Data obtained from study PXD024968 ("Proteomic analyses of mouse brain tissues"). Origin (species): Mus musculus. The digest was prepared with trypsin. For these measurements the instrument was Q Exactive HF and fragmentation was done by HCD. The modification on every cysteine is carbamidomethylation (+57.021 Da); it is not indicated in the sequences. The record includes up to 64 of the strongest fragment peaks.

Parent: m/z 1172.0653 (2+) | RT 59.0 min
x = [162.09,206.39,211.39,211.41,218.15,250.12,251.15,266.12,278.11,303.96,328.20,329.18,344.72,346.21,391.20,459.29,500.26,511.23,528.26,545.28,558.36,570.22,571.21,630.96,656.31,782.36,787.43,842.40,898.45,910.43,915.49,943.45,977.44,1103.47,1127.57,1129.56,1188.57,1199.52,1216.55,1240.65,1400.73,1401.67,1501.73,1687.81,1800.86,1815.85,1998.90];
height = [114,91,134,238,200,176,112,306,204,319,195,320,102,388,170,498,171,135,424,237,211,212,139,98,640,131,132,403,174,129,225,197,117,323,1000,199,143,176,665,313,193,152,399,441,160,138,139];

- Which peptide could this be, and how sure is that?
  1. NYLHQWTCLPDQNDVIQAK (0.99)

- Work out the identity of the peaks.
  1127.57,y10
1216.55,b9
656.31,b5
459.29,y4
1687.81,y14
528.26,b4
842.40,b6
1501.73,y13
346.21,y3
1103.47,b8
329.18,y3-NH3
1240.65,y11
266.12,int. HQ
915.49,y8
570.22,int. PDQND
558.36,y5
278.11,b2
218.15,y2
943.45,b7
328.20,y3-H2O
250.12,a2
1199.52,b9-NH3
898.45,y8-NH3
500.26,a4
391.20,b3
1815.85,y15
511.23,b4-NH3
787.43,y7
251.15,int. LH

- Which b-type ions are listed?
  b2, b3, b4, b5, b6, b7, b8 and b9.

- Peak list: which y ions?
  y2, y3, y4, y5, y7, y8, y10, y11, y13, y14 and y15.

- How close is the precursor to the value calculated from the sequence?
  The computed m/z is 1172.0630; the error is therefore +2.0 ppm.

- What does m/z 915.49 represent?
  Peak at m/z 915.49, assigned y8: the last 8 residues (QNDVIQAK), charge 1+.